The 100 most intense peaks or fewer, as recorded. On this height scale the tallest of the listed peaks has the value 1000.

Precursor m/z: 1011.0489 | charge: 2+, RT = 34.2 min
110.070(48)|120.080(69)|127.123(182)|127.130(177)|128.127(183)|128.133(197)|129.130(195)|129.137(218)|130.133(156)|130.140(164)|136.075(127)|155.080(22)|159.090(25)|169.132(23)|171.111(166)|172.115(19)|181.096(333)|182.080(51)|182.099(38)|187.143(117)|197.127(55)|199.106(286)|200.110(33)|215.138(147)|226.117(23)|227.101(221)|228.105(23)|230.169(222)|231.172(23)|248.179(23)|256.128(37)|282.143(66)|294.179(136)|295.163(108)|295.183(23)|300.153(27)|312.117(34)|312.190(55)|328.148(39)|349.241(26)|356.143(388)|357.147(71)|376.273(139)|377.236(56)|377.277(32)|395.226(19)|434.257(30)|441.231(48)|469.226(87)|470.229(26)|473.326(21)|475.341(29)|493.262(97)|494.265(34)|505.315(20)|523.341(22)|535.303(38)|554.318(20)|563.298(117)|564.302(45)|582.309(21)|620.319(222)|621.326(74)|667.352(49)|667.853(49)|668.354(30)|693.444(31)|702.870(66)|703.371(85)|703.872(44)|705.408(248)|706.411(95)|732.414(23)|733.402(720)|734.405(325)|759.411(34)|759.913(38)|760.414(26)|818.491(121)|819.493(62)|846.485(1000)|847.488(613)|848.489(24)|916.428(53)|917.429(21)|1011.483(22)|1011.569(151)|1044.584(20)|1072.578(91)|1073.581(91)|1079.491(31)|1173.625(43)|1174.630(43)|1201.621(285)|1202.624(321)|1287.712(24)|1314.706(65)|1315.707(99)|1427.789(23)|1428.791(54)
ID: [TMT6plex]-FGEGLLPEEILTPTLY
How sure: very high
Mods: a TMT 6/10/11-plex tag on the N-terminus
Calculated monoisotopic mass: 2020.0972 Da
Error: -6.9 ppm
Intensity explained: 73%
Specificity: one end was not made by the enzyme
Stretches of unproven order: P7-E8, P13-T14
Ion assignments: 182.080 -> y1+ | 295.163 -> y2+ | 493.262 -> y4+ | 377.236 -> b1+ | 434.257 -> b2+ | 563.298 -> b3+ | 620.319 -> b4+ | 733.402 -> b5+ | 846.485 -> b6+ | 1072.578 -> b8+ | 1201.621 -> b9+ | 1314.706 -> b10+ | 1427.789 -> b11+ | 349.241 -> a1+ | 535.303 -> a3+ | 705.408 -> a5+ | 818.491 -> a6+ | 1044.584 -> a8+ | 1173.625 -> a9+ | 282.143 -> int(EGL-H2O) | 294.179 -> int(LTP-H2O) | 300.153 -> int(EGL) | 312.190 -> int(LTP) | 356.143 -> int(PEE) | 469.226 -> int(LPEE) | 582.309 -> int(PEEIL) | 120.080 -> imm F | 136.075 -> imm Y | 230.169 -> whole tag | 127.123 -> reporter ion | 127.130 -> reporter ion | 128.127 -> reporter ion | 128.133 -> reporter ion | 129.130 -> reporter ion | 129.137 -> reporter ion | 130.133 -> reporter ion | 130.140 -> reporter ion | 231.172 -> whole tag M+1 | 295.183 -> int(LTP-H2O) M+1 | 357.147 -> int(PEE) M+1 | 470.229 -> int(LPEE) M+1 | 494.265 -> y4+ M+1 | 564.302 -> b3+ M+1 | 621.326 -> b4+ M+1 | 706.411 -> a5+ M+1 | 734.405 -> b5+ M+1 | 819.493 -> a6+ M+1 | 847.488 -> b6+ M+1 | 848.489 -> b6+ M+2 | 1073.581 -> b8+ M+1 | 1174.630 -> a9+ M+1 | 1202.624 -> b9+ M+1 | 1315.707 -> b10+ M+1

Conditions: Digestion of the proteins employed trypsin. Tandem mass spectra were obtained by HCD.